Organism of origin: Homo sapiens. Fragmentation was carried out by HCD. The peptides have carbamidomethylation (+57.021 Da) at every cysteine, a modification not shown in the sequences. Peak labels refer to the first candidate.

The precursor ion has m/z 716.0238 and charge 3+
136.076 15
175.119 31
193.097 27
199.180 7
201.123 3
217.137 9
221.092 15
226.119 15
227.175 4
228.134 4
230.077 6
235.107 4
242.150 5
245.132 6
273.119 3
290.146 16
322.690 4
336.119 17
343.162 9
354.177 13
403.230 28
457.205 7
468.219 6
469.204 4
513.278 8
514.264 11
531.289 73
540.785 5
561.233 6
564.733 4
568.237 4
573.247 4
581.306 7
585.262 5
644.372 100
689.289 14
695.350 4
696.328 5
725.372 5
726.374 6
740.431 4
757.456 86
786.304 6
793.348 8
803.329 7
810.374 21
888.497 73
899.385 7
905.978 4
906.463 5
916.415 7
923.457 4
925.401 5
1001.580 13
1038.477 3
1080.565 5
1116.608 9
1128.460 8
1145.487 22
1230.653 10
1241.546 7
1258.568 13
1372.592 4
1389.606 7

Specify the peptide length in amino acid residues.
Its length is 18 residues.

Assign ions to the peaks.
136.08 (Imm-Y) | 175.12 (y1) | 193.10 (a2) | 199.18 (int. LL-CO) | 217.14 (int. LM-CO) | 221.09 (b2) | 226.12 (int. PQ) | 227.18 (int. LL) | 228.13 (int. NL) | 230.08 (int. ND) | 242.15 (int. LQ) | 245.13 (int. LM) | 273.12 (y2-NH3) | 290.15 (y2) | 322.69 (y5++) | 336.12 (b3) | 343.16 (int. LND) | 354.18 (int. PQQ) | 403.23 (y3) | 457.21 (int. NLND) | 468.22 (int. PQQN) | 469.20 (int. DPQQ) | 513.28 (y4-H2O) | 514.26 (y4-NH3) | 531.29 (y4) | 561.23 (b5) | 581.31 (int. PQQNL) | 644.37 (y5) | 689.29 (b6) | 695.35 (int. PQQNLN) | 740.43 (y6-NH3) | 757.46 (y6) | 786.30 (b7-NH3) | 803.33 (b7) | 888.50 (y7) | 899.39 (b8-NH3) | 905.98 (y15++) | 916.42 (b8) | 1001.58 (y8) | 1116.61 (y9) | 1128.46 (b10-NH3) | 1145.49 (b10) | 1230.65 (y10) | 1241.55 (b11-NH3) | 1258.57 (b11) | 1372.59 (b12-NH3) | 1389.61 (b12)

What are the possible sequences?
GYDPQQNLNDLMLLQLDR
Match probability: 99%
Competing matches: none found

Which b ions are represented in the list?
b2, b3, b5, b6, b7, b8, b10, b11 and b12.

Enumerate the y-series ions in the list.
y1, y2, y3, y4, y5, y6, y7, y8, y9, y10 and y15.

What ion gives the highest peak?
The annotation at m/z 644.372 is y5, which stands for the last 5 residues (LQLDR), charge 1+.